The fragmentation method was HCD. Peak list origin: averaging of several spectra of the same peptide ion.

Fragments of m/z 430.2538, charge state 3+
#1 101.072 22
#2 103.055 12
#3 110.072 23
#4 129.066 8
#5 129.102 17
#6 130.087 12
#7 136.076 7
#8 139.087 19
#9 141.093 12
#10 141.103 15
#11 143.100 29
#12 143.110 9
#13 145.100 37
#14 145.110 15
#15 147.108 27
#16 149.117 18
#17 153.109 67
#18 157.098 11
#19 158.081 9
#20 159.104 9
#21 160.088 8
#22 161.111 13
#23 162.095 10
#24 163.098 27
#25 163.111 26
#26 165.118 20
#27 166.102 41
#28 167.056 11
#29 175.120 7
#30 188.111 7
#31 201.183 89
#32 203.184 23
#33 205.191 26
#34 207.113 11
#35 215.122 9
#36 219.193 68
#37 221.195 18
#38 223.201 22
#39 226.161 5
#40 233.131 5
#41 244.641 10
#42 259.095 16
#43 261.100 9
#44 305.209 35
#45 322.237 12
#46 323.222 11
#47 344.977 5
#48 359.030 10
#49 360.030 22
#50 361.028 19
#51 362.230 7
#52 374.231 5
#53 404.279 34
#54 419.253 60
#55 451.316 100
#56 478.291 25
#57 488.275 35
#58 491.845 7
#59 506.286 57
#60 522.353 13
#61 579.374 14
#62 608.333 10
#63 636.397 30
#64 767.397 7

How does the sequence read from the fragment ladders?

Precursor record: m/z 430.2538 | charge 3+ | neutral mass 1287.740 Da.

Here is the y series, read from the C-terminus and starting from water plus a proton (19.018):
y1 451.316: +432.298 = K(+304.21)
y2 522.353: +71.037 = A
y3 579.374: +57.021 = G
y4 636.397: +57.023 = G
From the last y ion up to MH+: 652.35 = a gap (residues unknown)

b series, N-terminal residue first, counted from a proton (1.007):
b1 419.253: +418.246 = N with the terminal +304.21
b2 506.286: +87.033 = S
b(n) 767.397: +261.111 = a gap consistent with F + N
The whole peptide (MH+ - H2O) lies 503.34 above the last b ion, matching a gap consistent with A + K(+304.21)

Joining the ladders at b 506.286 and y 636.397: 147.07 = F

The match is the peptide (+304.21)-NSFGGAK(+304.21). Its calculated mass is 1287.740 Da.

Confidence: firm, 99%
Labelled peaks:
y1^2+	226.161
intact tag	305.209
b1	419.253
y1	451.316
a2	478.291
b2-H2O	488.275
b2	506.286
y2	522.353
y3	579.374
y4	636.397
b5	767.397